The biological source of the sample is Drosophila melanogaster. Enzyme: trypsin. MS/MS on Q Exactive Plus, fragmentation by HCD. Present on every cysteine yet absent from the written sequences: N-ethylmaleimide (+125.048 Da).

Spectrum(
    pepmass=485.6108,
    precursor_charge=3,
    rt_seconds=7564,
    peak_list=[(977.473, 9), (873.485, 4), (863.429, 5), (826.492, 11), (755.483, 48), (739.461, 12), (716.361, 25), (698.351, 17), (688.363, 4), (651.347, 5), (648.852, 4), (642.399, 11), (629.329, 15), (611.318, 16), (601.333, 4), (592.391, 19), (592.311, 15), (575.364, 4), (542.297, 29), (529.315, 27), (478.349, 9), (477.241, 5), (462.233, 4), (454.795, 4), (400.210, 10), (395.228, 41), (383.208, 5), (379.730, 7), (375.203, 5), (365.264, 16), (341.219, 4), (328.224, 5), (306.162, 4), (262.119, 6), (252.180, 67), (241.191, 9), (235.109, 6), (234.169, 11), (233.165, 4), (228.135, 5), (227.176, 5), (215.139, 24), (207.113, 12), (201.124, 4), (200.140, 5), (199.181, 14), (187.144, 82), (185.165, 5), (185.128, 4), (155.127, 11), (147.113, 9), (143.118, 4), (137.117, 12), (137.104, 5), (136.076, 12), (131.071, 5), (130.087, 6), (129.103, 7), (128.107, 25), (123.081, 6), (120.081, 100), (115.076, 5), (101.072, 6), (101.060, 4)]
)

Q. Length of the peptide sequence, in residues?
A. The peptide is 12 residues long.

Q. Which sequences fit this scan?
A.
#1 R[Label:13C(6)15N(4)]LDFSSFNLLPK[Label:13C(6)15N(2)], 0.99

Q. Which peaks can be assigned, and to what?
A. 155.127 = y1, 252.180 = y2, 365.264 = y3, 478.349 = y4, 592.391 = y5, 739.461 = y6, 826.492 = y7, 395.228 = b3, 542.297 = b4, 629.329 = b5, 716.361 = b6, 863.429 = b7, 977.473 = b8, 137.117 = y1-H2O, 234.169 = y2-H2O, 575.364 = y5-NH3, 611.318 = b5-H2O, 306.162 = b5-H2O++, 698.351 = b6-H2O, 601.333 = a5, 688.363 = a6, 199.181 = internal-LL-CO, 200.140 = internal-NL-CO, 207.113 = internal-FS-CO, 227.176 = internal-LL, 228.135 = internal-NL, 235.109 = internal-FS, 262.119 = internal-FN, 341.219 = internal-NLL, 375.203 = internal-FNL, 462.233 = internal-SFNL, 120.081 = imm. F

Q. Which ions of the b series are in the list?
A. b3, b4, b5, b6, b7 and b8.

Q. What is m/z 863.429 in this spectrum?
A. The peak at m/z 863.429 comes from b7, that is, the first 7 residues (RLDFSSF), charge 1+.

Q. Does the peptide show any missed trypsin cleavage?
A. No site was missed.